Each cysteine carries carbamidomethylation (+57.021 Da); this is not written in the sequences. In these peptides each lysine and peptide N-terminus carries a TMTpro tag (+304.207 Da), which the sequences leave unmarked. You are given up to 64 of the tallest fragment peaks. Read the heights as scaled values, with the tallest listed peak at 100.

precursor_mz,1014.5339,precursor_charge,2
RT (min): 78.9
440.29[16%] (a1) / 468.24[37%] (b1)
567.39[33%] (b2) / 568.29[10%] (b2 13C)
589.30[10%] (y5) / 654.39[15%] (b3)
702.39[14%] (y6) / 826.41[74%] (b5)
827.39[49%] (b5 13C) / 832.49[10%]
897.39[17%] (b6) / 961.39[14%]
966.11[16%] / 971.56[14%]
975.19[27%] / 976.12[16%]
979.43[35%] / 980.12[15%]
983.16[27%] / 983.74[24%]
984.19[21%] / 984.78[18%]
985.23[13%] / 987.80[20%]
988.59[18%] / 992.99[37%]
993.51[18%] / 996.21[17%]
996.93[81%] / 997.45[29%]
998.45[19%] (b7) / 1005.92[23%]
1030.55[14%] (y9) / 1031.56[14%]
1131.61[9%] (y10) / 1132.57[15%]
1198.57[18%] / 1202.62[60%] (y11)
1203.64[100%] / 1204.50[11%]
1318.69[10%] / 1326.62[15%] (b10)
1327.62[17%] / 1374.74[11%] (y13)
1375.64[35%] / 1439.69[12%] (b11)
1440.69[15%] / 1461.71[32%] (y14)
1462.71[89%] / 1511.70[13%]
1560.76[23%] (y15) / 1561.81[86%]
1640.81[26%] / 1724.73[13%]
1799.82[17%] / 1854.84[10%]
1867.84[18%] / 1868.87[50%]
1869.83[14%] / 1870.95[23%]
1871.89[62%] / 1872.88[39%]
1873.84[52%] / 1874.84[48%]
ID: YVSGDATAQEIAETLR
How sure: secure
Modifications: only the fixed ones
Precursor error: +1.8 ppm
Explained intensity: 27%
Cleavages seen: 8 of 15
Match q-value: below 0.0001
Protein: Shedu protein SduA C-terminal domain-containing protein (KY5_4200, A0A291QCB8)
Measured neutral mass: 2027.053 Da

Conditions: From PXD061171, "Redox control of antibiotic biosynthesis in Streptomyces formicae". The sample derives from Streptomyces formicae. Experimental condition: material: whole-cell biomass; medium: SFM agar; time: 5 days growth. Protein cleavage by trypsin. Mass spectrometer Orbitrap Eclipse, fragmentation CID. Fragment m/z values are accurate only to about 0.5.